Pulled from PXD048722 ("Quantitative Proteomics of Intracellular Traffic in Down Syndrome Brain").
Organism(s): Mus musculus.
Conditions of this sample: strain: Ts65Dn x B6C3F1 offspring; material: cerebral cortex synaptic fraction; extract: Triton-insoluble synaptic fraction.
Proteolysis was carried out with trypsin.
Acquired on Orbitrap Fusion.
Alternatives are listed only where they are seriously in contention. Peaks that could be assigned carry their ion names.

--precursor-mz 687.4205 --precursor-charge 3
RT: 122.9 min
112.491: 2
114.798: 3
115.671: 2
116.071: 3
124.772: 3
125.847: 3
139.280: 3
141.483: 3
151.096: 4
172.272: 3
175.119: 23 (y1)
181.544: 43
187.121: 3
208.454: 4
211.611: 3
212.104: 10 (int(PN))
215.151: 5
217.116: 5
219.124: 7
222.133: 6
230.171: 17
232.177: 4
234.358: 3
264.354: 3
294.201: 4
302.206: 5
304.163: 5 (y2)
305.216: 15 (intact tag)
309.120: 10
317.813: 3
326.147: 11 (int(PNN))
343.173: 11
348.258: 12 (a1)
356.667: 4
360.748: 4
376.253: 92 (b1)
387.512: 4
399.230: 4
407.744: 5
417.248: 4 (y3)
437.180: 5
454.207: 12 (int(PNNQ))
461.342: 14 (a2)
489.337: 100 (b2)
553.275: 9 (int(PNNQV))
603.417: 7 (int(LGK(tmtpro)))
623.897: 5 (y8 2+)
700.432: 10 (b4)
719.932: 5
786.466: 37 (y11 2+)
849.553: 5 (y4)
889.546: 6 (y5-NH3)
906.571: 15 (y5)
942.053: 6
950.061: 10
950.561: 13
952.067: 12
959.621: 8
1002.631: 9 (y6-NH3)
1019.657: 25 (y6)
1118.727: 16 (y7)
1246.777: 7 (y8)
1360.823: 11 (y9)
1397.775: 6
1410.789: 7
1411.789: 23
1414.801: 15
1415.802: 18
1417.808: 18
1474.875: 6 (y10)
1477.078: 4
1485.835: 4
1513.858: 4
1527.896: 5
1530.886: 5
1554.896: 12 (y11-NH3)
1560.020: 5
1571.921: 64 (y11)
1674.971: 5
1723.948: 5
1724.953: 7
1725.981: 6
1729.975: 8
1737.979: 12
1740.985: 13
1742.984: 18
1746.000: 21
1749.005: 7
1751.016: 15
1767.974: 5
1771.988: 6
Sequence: (tmtpro)-AIPNNQVLGK(tmtpro)IER
Certainty: high, 99%
Mods: a TMTpro tag on the N-terminus and a TMTpro tag on K10
Chemical formula: C79[13C]14H160N22[15N]4O25
Theoretical neutral mass: 2059.2399 Da
Error: -0.1 ppm
Intensity explained: 53%
Cleavages seen: 12 of 12
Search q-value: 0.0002
Organism: Mus musculus
Residues whose order the peaks leave open: none